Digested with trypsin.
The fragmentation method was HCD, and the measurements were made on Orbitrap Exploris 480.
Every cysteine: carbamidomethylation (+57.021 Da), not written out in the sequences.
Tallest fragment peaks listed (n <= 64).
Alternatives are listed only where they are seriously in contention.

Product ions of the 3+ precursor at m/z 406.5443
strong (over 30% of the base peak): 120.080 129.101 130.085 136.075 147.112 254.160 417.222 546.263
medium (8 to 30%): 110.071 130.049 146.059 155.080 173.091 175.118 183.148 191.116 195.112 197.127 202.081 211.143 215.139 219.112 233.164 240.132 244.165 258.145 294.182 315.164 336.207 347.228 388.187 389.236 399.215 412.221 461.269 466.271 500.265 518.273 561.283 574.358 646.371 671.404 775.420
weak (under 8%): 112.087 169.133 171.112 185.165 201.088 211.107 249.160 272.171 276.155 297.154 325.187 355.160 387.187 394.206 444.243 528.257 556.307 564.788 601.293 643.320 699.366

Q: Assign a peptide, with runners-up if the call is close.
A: AEELEKELEK, 99%

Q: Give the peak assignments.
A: 129.101 is y1-H2O, 130.085 is y1-NH3, 147.112 is y1, 173.091 is a2, 201.088 is b2, 258.145 is y2-H2O, 276.155 is y2, 387.187 is EKE internal, 389.236 is y3, 500.265 is y4-H2O, 518.273 is y4, 564.788 is y9-H2O++, 646.371 is y5, 775.420 is y6

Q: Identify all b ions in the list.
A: b2.

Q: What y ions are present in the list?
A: y1, y2, y3, y4, y5 and y6.